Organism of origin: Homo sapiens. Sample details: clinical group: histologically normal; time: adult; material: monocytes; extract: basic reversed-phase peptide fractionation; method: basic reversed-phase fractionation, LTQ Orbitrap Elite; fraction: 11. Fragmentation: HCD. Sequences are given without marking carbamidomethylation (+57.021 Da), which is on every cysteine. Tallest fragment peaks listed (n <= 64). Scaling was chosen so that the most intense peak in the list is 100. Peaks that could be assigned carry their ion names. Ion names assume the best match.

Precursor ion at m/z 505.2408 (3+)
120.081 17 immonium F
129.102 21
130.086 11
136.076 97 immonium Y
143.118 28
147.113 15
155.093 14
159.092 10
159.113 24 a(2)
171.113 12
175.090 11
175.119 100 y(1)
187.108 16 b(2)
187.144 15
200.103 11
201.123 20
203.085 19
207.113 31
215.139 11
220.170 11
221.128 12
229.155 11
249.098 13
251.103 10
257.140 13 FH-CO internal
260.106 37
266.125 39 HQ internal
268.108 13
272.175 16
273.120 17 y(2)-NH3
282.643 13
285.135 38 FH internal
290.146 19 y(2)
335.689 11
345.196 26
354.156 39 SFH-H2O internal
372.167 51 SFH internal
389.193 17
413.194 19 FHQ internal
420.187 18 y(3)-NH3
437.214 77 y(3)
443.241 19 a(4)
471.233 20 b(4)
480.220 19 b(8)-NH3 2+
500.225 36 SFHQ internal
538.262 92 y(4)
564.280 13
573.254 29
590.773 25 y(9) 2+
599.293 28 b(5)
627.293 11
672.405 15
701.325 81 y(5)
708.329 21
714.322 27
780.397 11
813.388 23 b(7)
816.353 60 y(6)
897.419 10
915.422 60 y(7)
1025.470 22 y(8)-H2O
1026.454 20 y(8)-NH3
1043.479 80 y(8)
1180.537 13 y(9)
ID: VSFHQVDYTFDR, 0.99
Modifications: none
Formula: C69H96N18O21
Precursor error: +0.5 ppm
Protein: Tumor necrosis factor alpha-induced protein 8 (TNFAIP8, O95379)
Location: 114-125
Organism: Homo sapiens
Precursor neutral mass: 1512.701 Da
Order not fixed by the main ion series: V1-S2